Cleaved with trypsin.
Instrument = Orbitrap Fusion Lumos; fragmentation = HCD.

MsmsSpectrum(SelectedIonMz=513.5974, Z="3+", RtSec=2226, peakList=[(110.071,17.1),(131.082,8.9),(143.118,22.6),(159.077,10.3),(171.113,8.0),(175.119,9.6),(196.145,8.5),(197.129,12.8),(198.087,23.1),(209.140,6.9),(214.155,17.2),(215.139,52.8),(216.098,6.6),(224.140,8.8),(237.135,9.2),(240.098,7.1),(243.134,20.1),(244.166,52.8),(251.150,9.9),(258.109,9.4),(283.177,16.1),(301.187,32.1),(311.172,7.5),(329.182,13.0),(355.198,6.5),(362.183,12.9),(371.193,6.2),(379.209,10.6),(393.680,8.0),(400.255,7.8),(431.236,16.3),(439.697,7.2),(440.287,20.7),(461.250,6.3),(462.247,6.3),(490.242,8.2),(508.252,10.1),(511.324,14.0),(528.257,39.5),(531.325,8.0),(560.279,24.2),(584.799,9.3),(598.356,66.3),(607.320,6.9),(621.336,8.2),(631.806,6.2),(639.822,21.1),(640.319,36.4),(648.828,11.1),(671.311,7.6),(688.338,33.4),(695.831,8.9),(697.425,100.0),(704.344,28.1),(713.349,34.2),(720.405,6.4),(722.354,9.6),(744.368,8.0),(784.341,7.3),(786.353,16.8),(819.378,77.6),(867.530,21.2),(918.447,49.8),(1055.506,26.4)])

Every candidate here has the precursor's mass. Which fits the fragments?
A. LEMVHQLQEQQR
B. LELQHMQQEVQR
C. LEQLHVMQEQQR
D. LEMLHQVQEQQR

The peptide is LEQLHVMQEQQR (C).

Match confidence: 99%
Labelled peaks:
  819.378 y6
  215.139 a2
  918.447 y7
  528.257 y8^2
  640.319 y10-NH3^2
  713.349 y11^2
  688.338 y5
  704.344 y11-H2O^2
  1055.506 y8
  560.279 y4
  639.822 y10-H2O^2
  243.134 b2
  110.071 H immonium
  431.236 y3
  648.828 y10^2
  379.209 internal QLH
  508.252 internal EQLH
  251.150 internal LH
  175.119 y1
  258.109 internal EQ
  584.799 y9^2
  237.135 internal HV
  621.336 b5
  671.311 y5-NH3
  311.172 b5^2
  240.098 internal EQ-H2O
  209.140 internal HV-CO
  720.405 b6
  371.193 b3
Looks chimeric with: GTGIVSAPVPK, charge 2, m/z 513.30; its peaks: b2 159.077, b3 216.098, y2 244.166, b4 329.182, y4 440.287, y5 511.324, y6 598.356, y7 697.425, y9 867.530